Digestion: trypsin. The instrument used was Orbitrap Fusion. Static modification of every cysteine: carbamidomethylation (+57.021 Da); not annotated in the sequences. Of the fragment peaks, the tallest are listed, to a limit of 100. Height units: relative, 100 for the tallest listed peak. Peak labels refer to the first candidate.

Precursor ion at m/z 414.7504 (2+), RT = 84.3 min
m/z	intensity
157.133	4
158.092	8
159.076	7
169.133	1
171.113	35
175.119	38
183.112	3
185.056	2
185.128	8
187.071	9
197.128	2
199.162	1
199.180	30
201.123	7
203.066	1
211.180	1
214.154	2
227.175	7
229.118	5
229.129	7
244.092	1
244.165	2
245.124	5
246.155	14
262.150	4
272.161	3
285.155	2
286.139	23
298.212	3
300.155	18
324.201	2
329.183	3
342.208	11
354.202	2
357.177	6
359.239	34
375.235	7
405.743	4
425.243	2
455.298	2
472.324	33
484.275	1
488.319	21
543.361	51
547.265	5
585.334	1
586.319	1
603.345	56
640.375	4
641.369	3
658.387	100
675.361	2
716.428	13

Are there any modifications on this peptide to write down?
No, nothing to report.

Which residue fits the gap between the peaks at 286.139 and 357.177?
A difference of 71.038 is observed; it matches alanine (A), residue mass 71.037.

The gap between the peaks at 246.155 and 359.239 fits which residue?
A difference of 113.084 is observed; it matches leucine or isoleucine (L/I), residue mass 113.084.

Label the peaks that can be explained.
y6 (658.39), y5 (543.36), y1 (175.12), b2 (171.11), y3 (359.24), y4 (472.32), LL-CO internal (199.18), b3 (286.14), LDA internal (300.16), y2 (246.16), DA internal (187.07), AL internal (185.13), y1-NH3 (158.09), LL internal (227.18), LD-CO internal (201.12), DA-CO internal (159.08), y2-NH3 (229.13), b4 (357.18), LD internal (229.12), p-H2O^2 (405.74), y6-H2O (640.38), AL-CO internal (157.13), ALL internal (298.21), a4 (329.18), y4-NH3 (455.30)

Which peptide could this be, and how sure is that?
GLDALLAR
Assignment confidence: firm, 99%
Not ruled out: n/a